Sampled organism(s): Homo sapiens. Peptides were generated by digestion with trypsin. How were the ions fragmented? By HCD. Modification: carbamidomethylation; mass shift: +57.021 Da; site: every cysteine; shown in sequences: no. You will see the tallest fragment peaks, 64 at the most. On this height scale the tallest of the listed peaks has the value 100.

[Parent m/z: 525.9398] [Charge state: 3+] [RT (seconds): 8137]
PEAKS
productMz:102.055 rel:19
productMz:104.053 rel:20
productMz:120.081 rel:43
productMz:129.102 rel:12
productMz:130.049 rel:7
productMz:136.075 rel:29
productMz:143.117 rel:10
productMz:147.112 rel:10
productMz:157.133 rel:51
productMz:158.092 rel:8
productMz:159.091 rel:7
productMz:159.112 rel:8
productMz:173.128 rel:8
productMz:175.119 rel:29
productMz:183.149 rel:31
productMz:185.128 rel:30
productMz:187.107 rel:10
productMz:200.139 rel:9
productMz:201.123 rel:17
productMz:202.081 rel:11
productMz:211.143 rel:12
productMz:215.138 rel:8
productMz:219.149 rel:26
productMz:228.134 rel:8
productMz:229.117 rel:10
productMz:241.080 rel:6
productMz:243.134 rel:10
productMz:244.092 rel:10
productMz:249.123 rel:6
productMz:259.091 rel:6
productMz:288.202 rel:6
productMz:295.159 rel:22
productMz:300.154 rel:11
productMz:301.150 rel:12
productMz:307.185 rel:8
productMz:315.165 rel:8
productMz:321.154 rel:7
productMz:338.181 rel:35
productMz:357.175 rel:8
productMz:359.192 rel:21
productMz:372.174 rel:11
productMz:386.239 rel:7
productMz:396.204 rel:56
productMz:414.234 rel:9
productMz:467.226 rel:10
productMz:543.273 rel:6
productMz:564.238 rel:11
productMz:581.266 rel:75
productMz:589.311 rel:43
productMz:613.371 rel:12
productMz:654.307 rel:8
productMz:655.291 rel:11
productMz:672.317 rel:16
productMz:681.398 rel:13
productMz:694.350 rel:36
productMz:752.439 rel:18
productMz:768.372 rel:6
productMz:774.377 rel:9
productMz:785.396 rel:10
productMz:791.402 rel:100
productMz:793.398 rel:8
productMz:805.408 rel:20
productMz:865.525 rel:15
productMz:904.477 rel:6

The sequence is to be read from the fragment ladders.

The precursor sits at m/z 525.9398 with charge 3+, so the neutral mass is 1574.798 Da.

The y series is read from the C-terminus and starts from water plus a proton (19.018):
y1 175.119: +156.101 = R
y2 338.181: +163.062 = Y
y3 467.226: +129.045 = E
y4 581.266: +114.040 = N
y5 694.350: +113.084 = L/I
y6 791.402: +97.052 = P
y7 904.477: +113.075 = L/I
Gap between the last y ion and the whole peptide (MH+): 671.33 = an unresolved gap

b ions, from the N-terminus, starting at a proton (1.007):
b2 187.107: +186.100 = possibly S + V
b3 301.150: +114.043 = N
b4 414.234: +113.084 = L/I
b5 543.273: +129.039 = E
b6 672.317: +129.044 = E
b7 785.396: +113.079 = L/I

Sequence with mass gaps: (186.100 Da)NLEELPLNEYR. Leu and Ile weigh the same, so both are written L.

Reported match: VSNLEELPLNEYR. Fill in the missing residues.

- VS: calculated 186.100, observed 186.100
The whole peptide comes to 1574.794 Da, against 1574.798 measured.

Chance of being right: 99%
Assignments: {"175.12": "y1", "338.18": "y2", "467.23": "y3", "581.27": "y4", "694.35": "y5", "791.40": "y6", "396.20": "y6++", "904.48": "y7", "187.11": "b2", "301.15": "b3", "414.23": "b4", "543.27": "b5", "672.32": "b6", "785.40": "b7", "158.09": "y1-NH3", "321.15": "y2-NH3", "564.24": "y4-NH3", "774.38": "y6-NH3", "654.31": "b6-H2O", "655.29": "b6-NH3", "768.37": "b7-NH3", "159.11": "a2", "386.24": "a4", "183.15": "int(LP-CO)", "200.14": "int(NL-CO)", "202.08": "int(SN)", "211.14": "int(LP)", "215.14": "int(LE-CO)", "228.13": "int(NL)", "241.08": "int(EE-H2O)", "243.13": "int(LE)", "244.09": "int(NE)", "259.09": "int(EE)", "315.17": "int(SNL)", "357.18": "int(NLE)", "372.17": "int(LEE)", "102.06": "imm. E", "136.08": "imm. Y"}